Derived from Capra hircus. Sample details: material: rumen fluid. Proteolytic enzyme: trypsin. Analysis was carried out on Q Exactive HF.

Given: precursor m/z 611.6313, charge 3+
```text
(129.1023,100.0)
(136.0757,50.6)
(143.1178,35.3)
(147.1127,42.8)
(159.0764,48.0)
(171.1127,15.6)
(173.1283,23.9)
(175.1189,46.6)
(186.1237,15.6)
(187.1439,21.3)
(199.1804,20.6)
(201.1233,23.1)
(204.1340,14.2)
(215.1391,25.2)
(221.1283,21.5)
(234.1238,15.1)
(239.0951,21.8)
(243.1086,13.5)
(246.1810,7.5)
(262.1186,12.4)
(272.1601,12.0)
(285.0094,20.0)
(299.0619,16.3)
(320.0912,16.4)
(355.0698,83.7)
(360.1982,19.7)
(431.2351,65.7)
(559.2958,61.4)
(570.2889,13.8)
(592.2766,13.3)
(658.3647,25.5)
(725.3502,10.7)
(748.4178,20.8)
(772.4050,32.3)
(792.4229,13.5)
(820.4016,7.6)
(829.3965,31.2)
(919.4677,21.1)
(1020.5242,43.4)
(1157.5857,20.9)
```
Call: SAQNFQHTFNVQAANR
Match confidence: very strong
Modified residues: none; Molecular formula: C78H117N27O25; Theoretical neutral mass: 1831.8714 Da; Precursor error: +0.4 ppm; Backbone bonds with an ion: 10 of 15; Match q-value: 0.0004
Peaks accounted for:
175.1189,y1
360.1982,y3
431.2351,y4
559.2958,y5
658.3647,y6
772.4050,y7
919.4677,y8
1020.5242,y9
1157.5857,y10
159.0764,b2
570.2889,y10-H2O++
829.3965,y14-NH3++